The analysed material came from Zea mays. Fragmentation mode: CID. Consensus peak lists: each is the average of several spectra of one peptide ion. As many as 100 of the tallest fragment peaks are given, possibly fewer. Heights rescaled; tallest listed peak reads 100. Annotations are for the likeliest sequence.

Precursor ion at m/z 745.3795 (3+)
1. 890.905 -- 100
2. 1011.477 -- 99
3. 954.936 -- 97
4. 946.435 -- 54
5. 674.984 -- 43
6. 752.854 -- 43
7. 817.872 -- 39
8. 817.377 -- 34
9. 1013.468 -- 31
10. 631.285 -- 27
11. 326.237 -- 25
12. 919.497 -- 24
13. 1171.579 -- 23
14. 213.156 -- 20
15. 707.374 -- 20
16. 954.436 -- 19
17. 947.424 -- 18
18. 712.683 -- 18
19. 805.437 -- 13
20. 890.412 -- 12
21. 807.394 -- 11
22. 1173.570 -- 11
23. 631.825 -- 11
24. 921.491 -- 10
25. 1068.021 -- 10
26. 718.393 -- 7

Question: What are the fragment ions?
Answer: 213.156 b2, 326.237 b3, 752.854 y13^2, 805.437 y7, 817.377 y14^2, 817.872 y14^2 isotope, 890.905 y15^2, 919.497 y8, 946.435 y16-NH3^2, 954.936 y16^2, 1011.477 y17^2, 1068.021 y18^2, 1171.579 y10

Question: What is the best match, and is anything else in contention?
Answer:
- VLIQFEDFAN[+0.9840]HNAFDLLAR | 90%
- VLIQFEDFANHN[+0.9840]AFDLLAR | 5%

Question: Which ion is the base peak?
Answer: m/z 890.905: y15^2, the last 15 residues (FEDFANHNAFDLLAR), charge 2+.

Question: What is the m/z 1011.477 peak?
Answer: m/z 1011.477 is labelled y17^2, which refers to the last 17 residues (IQFEDFANHNAFDLLAR), charge 2+.

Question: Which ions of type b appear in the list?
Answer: b2 and b3.

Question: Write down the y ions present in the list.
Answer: y7, y8, y10, y13, y14, y15, y16, y17 and y18.